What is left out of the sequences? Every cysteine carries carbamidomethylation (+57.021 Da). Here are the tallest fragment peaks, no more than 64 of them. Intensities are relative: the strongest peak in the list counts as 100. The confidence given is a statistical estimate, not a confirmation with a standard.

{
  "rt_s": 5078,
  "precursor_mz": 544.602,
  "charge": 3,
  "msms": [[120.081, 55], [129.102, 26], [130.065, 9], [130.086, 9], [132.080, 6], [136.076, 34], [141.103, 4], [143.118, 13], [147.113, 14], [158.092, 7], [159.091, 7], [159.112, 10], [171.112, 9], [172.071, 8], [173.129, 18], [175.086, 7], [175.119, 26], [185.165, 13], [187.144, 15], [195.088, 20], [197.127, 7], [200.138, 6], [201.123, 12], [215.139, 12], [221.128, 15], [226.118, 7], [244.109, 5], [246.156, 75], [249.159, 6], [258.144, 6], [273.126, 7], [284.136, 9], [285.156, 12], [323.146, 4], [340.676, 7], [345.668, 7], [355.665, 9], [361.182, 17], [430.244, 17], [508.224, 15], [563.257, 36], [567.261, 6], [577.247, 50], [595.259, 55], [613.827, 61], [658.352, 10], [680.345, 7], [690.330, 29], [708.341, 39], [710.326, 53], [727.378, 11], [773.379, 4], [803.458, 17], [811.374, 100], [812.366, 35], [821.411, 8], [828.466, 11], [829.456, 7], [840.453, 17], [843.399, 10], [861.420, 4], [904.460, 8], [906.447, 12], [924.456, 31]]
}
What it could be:
- GHGAGGASILTFW(+15.99)DAR (confidence 0.90)
Elemental formula: C72H106N22O22 | Monoisotopic mass: 1630.7852 Da | Intensity explained: 62% | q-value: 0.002 | Observed mass: 1630.784 Da | Residues the ladder does not order: G1-H2, G3-A4, G5-A7
Fragment matches: y1+ 175.119; y2+ 246.156; y3+ 361.182; y4+ 563.257; y5+ 710.326; y5++ 355.665; y6+ 811.374; y7+ 924.456; b2+ 195.088; b4+ 323.146; b7+ 508.224; b8+ 595.259; b9+ 708.341; y1-NH3+ 158.092; y4-H2O++ 273.126; y7-H2O+ 906.447; b8-H2O+ 577.247; b9-H2O+ 690.330; b9-H2O++ 345.668; b11-H2O+ 904.460; a8+ 567.261; a9+ 680.345; internal-SI-CO 173.129; internal-LT-CO 187.144; internal-LT-H2O 197.127; internal-SI 201.123; internal-LT 215.139; immonium F 120.081; immonium W 159.091

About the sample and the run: Proteins were proteolysed with trypsin.